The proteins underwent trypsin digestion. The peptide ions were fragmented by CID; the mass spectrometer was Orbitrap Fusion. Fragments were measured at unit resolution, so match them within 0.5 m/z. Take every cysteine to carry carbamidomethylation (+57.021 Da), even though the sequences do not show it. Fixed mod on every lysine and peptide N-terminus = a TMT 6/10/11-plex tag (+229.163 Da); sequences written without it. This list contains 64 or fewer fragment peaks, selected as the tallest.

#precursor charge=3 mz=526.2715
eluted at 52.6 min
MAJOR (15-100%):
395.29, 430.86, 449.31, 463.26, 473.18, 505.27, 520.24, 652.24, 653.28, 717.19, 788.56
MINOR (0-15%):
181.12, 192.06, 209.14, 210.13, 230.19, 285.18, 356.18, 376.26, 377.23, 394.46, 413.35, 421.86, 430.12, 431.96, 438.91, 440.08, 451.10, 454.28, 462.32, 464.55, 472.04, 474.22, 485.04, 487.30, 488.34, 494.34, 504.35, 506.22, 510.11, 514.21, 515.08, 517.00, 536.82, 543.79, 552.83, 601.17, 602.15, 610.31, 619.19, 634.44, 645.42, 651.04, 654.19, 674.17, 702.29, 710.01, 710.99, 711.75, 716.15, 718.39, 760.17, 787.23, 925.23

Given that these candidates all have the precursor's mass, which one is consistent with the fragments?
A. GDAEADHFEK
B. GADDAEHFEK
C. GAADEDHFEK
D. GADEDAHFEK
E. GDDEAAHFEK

Answer: D (GADEDAHFEK). Looking at matched b and y ions, we get 14 for A, 13 for B, 13 for C, 17 for D and 13 for E.

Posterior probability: 99%
Assignments: 376.26 = y1, 505.27 = y2, 652.24 = y3, 430.86 = y5^2, 552.83 = y7^2, 610.31 = y8^2, 473.18 = b3, 717.19 = b5, 463.26 = b7^2, 536.82 = b8^2, 601.17 = b9^2, 487.30 = y2-H2O, 520.24 = parent-H2O^3, 377.23 = y1 iso1, 474.22 = b3 iso1, 506.22 = y2 iso1, 653.28 = y3 iso1